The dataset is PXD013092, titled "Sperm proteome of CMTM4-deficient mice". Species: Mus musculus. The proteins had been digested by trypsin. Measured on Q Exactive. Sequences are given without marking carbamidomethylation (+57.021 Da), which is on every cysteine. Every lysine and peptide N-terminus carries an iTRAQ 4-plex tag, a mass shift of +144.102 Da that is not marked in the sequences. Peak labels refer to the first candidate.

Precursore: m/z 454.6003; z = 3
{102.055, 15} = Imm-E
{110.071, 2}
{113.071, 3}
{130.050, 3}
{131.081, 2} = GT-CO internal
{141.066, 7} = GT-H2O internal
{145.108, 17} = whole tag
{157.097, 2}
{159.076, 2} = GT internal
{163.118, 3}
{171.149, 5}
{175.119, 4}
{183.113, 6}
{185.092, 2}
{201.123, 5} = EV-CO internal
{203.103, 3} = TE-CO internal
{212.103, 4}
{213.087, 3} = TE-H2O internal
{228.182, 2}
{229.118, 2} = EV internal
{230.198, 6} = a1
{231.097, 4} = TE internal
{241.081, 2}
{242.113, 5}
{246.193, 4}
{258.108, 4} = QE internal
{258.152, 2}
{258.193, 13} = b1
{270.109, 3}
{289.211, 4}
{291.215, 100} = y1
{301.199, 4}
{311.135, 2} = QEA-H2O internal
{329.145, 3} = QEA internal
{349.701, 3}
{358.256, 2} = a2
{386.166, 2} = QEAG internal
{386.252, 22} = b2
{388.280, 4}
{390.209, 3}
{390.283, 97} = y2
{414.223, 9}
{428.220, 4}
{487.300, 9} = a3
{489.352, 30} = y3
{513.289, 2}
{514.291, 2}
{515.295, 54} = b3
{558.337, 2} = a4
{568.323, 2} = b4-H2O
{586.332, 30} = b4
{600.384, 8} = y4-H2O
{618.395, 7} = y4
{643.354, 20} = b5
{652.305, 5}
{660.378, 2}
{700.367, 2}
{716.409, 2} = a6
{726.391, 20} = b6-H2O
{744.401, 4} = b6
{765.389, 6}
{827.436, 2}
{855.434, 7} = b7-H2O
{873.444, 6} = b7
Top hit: IQEAGTEVVK
Assignment confidence: secure, 99%
Theoretical neutral mass: 1360.7806 Da | Mass error: -1.1 ppm | Share of listed intensity explained: 83% | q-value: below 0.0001 | Source protein: Malate dehydrogenase, mitochondrial (Mdh2, P08249) | Protein's organism: Mus musculus | Measured neutral mass: 1360.779 Da | Order not fixed by the main ion series: none